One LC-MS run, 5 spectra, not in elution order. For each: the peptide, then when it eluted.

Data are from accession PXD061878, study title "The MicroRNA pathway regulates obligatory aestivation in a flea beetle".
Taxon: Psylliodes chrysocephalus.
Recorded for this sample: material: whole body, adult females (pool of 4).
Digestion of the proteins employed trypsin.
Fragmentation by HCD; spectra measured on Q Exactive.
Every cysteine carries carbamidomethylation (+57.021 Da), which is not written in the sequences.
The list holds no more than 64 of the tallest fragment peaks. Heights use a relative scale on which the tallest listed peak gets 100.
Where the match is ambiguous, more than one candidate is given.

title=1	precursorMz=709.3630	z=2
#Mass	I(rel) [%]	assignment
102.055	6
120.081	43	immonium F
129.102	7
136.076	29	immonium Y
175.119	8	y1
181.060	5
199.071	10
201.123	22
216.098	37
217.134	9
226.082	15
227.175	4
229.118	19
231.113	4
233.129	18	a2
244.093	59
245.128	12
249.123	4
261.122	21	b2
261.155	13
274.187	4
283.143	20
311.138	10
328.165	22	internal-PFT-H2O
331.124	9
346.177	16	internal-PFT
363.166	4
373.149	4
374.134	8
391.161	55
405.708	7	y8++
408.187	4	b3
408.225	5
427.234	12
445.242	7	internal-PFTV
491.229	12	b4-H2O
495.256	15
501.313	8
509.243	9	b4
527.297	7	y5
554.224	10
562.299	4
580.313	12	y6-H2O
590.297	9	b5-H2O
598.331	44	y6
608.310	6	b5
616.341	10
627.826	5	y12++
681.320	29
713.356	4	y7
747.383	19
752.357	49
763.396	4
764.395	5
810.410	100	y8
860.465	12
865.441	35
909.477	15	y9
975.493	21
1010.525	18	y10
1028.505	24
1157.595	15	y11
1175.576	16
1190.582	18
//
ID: YPFTVPDAPSAPR
Reliability: 99%
Likely co-fragmented peptide: NEFYIAGESFGGK, 2+, precursor 709.84. Ions: b2 244.09, y3 261.16, b3 391.16, y4 408.23, y5 495.26, b4 554.22, y7 681.32, y8 752.36, y9 865.44, y10 1028.51, y11 1175.58
Retention time: 45.6 min

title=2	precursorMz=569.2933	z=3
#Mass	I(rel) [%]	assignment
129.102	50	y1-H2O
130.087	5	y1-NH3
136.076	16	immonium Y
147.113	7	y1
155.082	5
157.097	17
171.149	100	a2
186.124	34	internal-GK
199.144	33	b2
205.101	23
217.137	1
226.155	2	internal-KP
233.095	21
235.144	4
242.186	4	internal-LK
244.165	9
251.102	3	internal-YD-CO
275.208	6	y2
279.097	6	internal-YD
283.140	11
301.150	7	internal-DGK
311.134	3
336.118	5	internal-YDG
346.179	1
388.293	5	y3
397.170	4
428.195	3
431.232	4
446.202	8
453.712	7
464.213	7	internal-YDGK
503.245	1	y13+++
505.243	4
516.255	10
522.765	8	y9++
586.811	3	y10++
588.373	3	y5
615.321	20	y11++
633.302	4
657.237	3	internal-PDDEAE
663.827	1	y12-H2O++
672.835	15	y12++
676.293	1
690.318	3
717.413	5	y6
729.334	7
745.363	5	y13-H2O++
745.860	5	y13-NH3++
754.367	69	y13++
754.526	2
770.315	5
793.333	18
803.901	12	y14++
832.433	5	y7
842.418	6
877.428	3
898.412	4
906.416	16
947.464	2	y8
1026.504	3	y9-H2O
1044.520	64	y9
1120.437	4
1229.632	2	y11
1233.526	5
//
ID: VVYDGKPDDEAELKK
Reliability: 99%
Likely co-fragmented peptide: TMICQNM(+15.99)PK, 2+, precursor 569.76. Ions: b2 233.10, y2 244.17, b3 346.18, y4 505.24, y5 633.30, y6 793.33, y7 906.42
Retention time: 17.6 min

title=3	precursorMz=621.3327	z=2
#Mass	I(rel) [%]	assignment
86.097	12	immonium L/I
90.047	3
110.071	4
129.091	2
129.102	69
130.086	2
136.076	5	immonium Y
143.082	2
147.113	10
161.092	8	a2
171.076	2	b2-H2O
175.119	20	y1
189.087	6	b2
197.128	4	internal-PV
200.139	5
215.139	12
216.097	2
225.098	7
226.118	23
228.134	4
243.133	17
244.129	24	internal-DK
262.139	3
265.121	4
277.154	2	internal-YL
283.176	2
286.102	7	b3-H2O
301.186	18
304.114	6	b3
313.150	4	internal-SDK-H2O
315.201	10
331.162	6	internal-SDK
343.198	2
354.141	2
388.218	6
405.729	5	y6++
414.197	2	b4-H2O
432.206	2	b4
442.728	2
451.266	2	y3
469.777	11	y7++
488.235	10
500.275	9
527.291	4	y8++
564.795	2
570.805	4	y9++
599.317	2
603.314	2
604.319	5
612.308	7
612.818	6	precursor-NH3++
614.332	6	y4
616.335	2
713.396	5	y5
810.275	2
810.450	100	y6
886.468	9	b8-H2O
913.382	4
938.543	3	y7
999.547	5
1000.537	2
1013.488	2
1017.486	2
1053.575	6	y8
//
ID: TSDKPVYLYR
Reliability: 99%
Retention time: 21.1 min

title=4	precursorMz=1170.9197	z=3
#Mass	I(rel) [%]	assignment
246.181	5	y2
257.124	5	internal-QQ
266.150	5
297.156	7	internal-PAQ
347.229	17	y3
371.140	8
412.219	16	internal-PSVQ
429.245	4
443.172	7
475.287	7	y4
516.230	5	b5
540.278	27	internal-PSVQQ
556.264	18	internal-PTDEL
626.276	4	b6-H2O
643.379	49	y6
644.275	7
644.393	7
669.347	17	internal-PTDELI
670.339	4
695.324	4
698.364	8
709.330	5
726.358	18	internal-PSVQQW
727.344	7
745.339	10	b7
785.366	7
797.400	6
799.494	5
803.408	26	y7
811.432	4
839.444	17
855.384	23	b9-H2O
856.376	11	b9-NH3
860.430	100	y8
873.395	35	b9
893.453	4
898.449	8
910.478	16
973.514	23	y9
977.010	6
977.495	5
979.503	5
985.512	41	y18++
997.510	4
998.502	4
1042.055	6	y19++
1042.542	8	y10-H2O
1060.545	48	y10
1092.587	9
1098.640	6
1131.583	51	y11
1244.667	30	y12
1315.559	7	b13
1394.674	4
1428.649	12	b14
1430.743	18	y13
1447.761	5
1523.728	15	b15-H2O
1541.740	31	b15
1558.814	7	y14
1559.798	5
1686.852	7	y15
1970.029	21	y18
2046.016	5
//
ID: TEVDAQTGAPTDELIPSVQQWLASLGCPAQTVK
Reliability: 99%
Retention time: 89.3 min

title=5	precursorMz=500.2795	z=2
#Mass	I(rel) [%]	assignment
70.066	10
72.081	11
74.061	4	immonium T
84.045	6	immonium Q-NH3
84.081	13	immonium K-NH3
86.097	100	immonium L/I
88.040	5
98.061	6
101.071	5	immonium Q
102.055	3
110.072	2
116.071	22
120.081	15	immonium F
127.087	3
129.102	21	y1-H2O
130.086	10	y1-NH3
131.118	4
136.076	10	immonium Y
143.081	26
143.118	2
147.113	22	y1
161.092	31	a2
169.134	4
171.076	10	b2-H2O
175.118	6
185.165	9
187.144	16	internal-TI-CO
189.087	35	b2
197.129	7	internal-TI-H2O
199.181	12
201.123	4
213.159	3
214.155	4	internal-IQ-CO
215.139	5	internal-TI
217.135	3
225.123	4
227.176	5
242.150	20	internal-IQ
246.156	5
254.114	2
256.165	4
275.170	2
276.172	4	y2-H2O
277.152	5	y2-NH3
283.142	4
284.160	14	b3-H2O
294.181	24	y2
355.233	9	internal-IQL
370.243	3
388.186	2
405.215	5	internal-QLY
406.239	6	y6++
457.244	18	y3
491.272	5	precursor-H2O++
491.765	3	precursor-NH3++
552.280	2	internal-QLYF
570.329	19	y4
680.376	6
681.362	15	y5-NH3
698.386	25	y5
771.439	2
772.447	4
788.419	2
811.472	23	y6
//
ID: STIQLYFK
Reliability: 99%
Retention time: 39.5 min